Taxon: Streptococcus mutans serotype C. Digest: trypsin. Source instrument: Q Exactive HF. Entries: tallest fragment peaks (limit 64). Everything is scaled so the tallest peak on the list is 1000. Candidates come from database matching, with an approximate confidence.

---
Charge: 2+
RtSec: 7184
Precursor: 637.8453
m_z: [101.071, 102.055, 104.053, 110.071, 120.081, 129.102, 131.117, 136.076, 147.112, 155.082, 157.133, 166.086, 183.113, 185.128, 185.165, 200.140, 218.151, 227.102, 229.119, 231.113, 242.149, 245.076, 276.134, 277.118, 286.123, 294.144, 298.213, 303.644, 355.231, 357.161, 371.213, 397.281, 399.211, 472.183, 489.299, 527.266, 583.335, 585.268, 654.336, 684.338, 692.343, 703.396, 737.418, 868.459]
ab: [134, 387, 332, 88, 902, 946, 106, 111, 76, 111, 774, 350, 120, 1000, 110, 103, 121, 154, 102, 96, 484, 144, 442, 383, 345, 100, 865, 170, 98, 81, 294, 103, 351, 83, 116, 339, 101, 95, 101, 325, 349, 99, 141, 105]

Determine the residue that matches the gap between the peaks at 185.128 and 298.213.
Observed difference: 113.085. Matching residue: leucine or isoleucine (L/I). Residue mass: 113.084.

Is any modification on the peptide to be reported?
No modifications to list.

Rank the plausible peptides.
AIIVADPGMLQF
Probability correct: 0.99

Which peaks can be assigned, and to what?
[(101.07, "imm Q"), (104.05, "imm M"), (120.08, "imm F"), (155.08, "internal-PG"), (157.13, "a2"), (166.09, "y1"), (185.13, "b2"), (242.15, "internal-LQ"), (276.13, "y2-18"), (277.12, "y2-17"), (286.12, "internal-PGM"), (294.14, "y2"), (298.21, "b3"), (397.28, "b4"), (527.27, "internal-PGMLQ"), (692.34, "y6"), (737.42, "b8"), (868.46, "b9")]